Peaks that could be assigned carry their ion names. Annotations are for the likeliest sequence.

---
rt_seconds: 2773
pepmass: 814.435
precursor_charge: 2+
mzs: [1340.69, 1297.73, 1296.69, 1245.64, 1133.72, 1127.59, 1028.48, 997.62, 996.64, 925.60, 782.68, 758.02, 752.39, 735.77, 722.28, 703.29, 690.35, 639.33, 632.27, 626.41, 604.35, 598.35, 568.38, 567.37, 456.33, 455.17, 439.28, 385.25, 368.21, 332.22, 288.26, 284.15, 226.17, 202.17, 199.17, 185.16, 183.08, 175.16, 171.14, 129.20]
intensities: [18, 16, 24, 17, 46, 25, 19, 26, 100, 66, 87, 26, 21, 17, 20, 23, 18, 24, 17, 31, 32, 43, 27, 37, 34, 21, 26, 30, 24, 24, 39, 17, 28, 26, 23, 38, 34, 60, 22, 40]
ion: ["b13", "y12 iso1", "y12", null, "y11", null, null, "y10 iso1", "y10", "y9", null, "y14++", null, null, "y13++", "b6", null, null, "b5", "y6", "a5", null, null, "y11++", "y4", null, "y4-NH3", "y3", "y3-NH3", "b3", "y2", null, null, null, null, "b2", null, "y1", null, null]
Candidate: IAM[+15.9949]YHALGEAVAPIR (0.99)
Calculated mass: 1626.8552 Da
Share of listed intensity explained: 60%
From protein: NAD(P)H dehydrogenase (quinone) (MSMEG_1735, A0QT69)
Residues: 334-348
Protein's organism: Mycolicibacterium smegmatis
Order not fixed by the main ion series: L7-E9, A10-V11

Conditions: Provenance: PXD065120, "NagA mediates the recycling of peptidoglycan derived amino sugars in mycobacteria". The sample under study is from Mycolicibacterium smegmatis. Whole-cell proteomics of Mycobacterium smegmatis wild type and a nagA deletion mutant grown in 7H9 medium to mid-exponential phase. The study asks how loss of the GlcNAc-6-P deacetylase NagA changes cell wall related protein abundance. Sample details: material: whole cells; medium: Middlebrook 7H9; time: mid-exponential phase (OD600 0.8); genotype: nagA deletion mutant. Digestion of the proteins employed trypsin. Instrument: Orbitrap Fusion. Low-resolution MS/MS; allow 0.5 m/z on fragment masses.